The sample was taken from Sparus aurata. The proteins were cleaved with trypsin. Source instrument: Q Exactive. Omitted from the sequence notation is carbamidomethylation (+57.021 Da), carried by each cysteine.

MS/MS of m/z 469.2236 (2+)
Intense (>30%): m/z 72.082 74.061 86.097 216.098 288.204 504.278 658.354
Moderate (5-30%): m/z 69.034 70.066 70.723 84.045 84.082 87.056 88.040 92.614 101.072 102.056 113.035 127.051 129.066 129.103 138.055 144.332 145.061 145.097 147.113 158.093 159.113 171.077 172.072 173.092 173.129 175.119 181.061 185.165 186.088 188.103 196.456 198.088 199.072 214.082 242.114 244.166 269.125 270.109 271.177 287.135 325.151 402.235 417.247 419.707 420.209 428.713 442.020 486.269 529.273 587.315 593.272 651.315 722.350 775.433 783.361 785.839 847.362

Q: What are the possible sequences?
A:
  TNAM[Oxidation]SEIR (99%)

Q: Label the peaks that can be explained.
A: 74.061 a1, 86.097 immonium L/I, 216.098 b2, 504.278 y4, 658.354 y6-64, 288.204 y2, 722.350 y6, 175.119 y1, 651.315 y5, 270.109 b3-17, 84.045 immonium E-18, 587.315 y5-64, 287.135 b3, 199.072 b2-17, 102.056 immonium E, 486.269 y4-18, 198.088 b2-18, 158.093 y1-17, 188.103 a2, 417.247 y3, 87.056 immonium N, 186.088 internal NA, 269.125 b3-18, 271.177 y2-17

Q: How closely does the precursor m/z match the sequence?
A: The calculated m/z comes out at 469.2240, for an error of -0.9 ppm.